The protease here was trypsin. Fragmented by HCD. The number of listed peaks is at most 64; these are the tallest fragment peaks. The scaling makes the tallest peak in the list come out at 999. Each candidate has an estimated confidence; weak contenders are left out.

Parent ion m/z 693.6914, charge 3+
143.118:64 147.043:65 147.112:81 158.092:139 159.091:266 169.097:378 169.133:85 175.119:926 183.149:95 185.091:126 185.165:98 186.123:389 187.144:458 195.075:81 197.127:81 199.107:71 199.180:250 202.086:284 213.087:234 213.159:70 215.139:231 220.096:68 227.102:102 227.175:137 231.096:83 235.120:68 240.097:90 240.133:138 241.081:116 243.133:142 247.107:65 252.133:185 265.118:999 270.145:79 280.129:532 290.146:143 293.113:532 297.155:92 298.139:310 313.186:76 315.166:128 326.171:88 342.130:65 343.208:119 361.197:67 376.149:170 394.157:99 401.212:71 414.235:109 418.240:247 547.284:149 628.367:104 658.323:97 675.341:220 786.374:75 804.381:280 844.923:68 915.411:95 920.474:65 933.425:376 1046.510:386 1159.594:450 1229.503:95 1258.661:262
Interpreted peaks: y1-NH3 (158.092); y1 (175.119); VL-CO internal (185.165); TI-CO internal (187.144); TI-H2O internal (197.127); LL-CO internal (199.180); ET-H2O internal (213.087); VL internal (213.159); TI internal (215.139); LL internal (227.175); ET internal (231.096); IE internal (243.133); a2 (265.118); y2 (290.146); b2 (293.113); EK[Carbamidomethyl]-H2O internal (297.155); EK[Carbamidomethyl] internal (315.166); b3-H2O (376.149); b3 (394.157); y3-NH3 (401.212); EK[Carbamidomethyl]V internal (414.235); y3 (418.240); y4 (547.284); y5 (675.341); y6-H2O (786.374); y6 (804.381); y7-H2O (915.411); b7 (920.474); y7 (933.425); y8 (1046.510); y9 (1159.594); y10 (1258.661)
Call: YETIEK[Carbamidomethyl]VLLEEQEKDR [uncertain, 60%]; else YETIE[Carbamidomethyl]KVLLEEQEKDR [outside chance, 15%]; else other [outside chance, 25%]
Same sequence; the site is what is uncertain.
Precursor neutral mass: 2078.052 Da